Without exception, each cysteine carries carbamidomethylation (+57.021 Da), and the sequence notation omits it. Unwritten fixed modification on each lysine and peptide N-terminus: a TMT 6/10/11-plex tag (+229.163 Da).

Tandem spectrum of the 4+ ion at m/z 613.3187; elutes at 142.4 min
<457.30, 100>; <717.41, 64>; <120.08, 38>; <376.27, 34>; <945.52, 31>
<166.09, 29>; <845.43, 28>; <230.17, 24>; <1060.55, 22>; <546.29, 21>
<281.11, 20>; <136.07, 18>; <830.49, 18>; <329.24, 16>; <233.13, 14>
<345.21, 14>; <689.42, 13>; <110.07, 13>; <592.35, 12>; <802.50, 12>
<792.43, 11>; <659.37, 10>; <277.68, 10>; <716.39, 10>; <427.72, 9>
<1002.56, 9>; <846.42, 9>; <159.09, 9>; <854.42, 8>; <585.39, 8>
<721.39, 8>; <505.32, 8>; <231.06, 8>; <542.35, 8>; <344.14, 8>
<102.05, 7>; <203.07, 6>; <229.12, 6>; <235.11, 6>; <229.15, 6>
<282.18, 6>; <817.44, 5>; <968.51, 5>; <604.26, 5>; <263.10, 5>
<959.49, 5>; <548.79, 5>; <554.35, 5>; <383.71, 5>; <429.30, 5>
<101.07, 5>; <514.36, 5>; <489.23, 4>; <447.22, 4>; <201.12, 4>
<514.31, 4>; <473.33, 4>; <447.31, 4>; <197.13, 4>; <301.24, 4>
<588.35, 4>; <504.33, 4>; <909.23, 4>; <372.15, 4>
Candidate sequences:
1) CGVIGEIGCSWPLAESEK, 99%
Precursor mass error: +2.8 ppm | Share of listed intensity explained: 25% | Protein match: N-acetyltaurine hydrolase (PTER, A0ABI7YS32) | Residues: 179-196 | Taxon: Felis catus
Annotation: y1 = 376.27 | b6 = 845.43 | tag ion = 230.17 | b3 = 546.29 | y3 = 592.35 | y5 = 792.43 | b4 = 659.37 | b5 = 716.39 | y7 = 1002.56 | imm. W = 159.09 | y4 = 721.39 | y2 = 505.32 | imm. E = 102.05 | internal PLA = 282.18 | a6 = 817.44 | b2 = 447.22

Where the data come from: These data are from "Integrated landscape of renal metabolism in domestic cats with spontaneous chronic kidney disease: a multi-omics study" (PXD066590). The sample is from Felis catus. Experimental condition: material: kidney cortex. Digestion enzyme: trypsin. Spectrometer: Orbitrap Fusion Lumos.